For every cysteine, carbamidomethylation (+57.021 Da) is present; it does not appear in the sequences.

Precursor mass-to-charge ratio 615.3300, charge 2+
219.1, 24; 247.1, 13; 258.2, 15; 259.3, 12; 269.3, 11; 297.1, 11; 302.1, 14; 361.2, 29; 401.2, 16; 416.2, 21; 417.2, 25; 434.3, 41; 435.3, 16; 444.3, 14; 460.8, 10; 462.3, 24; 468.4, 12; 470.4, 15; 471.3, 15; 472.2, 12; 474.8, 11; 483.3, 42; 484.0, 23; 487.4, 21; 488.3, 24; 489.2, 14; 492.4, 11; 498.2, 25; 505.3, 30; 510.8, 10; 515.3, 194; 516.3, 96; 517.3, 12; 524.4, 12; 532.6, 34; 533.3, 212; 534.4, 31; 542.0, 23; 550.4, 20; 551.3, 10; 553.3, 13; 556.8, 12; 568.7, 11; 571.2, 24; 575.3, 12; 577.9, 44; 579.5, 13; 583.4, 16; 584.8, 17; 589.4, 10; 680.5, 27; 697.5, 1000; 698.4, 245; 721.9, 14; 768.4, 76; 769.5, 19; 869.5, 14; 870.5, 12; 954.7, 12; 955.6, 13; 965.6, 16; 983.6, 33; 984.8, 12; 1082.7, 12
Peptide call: FVNTAPPKVQE, probability 99%
PTMs: none
Theoretical neutral mass: 1228.6452 Da
Mass error: +0.2 ppm
Backbone bonds with an ion: 4 of 10
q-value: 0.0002
Taxon: Schizosaccharomyces pombe
Order taken from the database: F1-V2, P6-E11
Ion assignments: 697.5 = y6+; 698.4 = y6+ isotope; 533.3 = b5+; 515.3 = b5-H2O+; 768.4 = y7+; 483.3 = y9-H2O++; 434.3 = a4+; 983.6 = y9+; 534.4 = b5+ isotope; 505.3 = a5+; 361.2 = b3+; 680.5 = y6-NH3+; 219.1 = a2+; 462.3 = b4+; 769.5 = y7+ isotope

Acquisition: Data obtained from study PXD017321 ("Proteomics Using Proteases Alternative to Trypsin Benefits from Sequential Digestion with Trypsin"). Species sampled: Schizosaccharomyces pombe OY26. The sample: strain: oy26; material: whole cell lysate; extract: in-gel digest with GluC. Proteins were digested with Glu-C. The mass spectrometer used was LTQ Orbitrap Elite, with CID as the fragmentation method. Fragments were measured at unit resolution, so match them within 0.5 m/z.